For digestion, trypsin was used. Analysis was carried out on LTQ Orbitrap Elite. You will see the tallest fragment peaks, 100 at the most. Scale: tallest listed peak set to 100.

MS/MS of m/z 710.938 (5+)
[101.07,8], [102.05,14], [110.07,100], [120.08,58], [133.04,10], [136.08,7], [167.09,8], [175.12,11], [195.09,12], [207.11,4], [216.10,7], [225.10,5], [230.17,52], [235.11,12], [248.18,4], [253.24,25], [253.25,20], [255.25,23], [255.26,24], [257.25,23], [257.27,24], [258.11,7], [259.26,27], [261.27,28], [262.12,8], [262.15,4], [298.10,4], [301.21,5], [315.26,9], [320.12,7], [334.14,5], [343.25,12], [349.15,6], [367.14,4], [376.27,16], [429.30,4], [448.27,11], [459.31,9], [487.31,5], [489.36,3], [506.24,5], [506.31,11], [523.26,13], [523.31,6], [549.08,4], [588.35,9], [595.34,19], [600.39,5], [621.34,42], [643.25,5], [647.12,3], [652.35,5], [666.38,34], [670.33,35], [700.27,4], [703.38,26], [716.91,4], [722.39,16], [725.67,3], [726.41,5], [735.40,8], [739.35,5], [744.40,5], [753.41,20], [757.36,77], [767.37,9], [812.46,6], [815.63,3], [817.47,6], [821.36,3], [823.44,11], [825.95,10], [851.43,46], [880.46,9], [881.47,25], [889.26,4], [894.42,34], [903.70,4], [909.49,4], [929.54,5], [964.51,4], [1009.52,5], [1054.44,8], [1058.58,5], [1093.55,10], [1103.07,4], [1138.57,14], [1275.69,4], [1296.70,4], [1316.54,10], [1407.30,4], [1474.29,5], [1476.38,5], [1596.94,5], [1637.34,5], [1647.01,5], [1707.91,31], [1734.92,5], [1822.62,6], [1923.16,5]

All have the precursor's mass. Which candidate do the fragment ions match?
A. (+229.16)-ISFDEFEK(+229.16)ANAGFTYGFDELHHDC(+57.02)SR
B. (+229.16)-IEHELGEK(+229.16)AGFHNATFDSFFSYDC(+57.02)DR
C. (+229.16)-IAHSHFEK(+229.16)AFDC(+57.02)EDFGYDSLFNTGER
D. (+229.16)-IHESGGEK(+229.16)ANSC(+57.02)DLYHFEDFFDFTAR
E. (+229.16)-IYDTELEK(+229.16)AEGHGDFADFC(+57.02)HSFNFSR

(+229.16)-IYDTELEK(+229.16)AEGHGDFADFC(+57.02)HSFNFSR, listed as E.

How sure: very strong, 99%
What each peak is:
Imm-E 102.05
Imm-H 110.07
Imm-F 120.08
Imm-C(cam) 133.04
Imm-Y 136.08
int. GH-CO 167.09
y1 175.12
int. GH 195.09
int. SF-CO 207.11
int. HS 225.10
intact tag 230.17
int. SF 235.11
int. AEG 258.11
int. FN 262.12
y2 262.15
int. C(+57.02)H 298.10
a1 315.26
int. GDF 320.12
int. DFA 334.14
b1 343.25
int. SFN 349.15
int. GHGD 367.14
int. K(+229.16)A 429.30
int. EK(+229.16)-CO 459.31
int. EK(+229.16) 487.31
y4-NH3 506.24
b2 506.31
y4 523.26
int. LEK(+229.16) 600.39
b3 621.34
y5 670.33
b8-H2O 2+ 716.91
b4 722.39
y6-H2O 739.35
y6 757.36
a5 823.44
b10 2+ 825.95
b5 851.43
y7 894.42
b6 964.51
y8 1054.44
b7 1093.55
y10 1316.54
b11 1707.91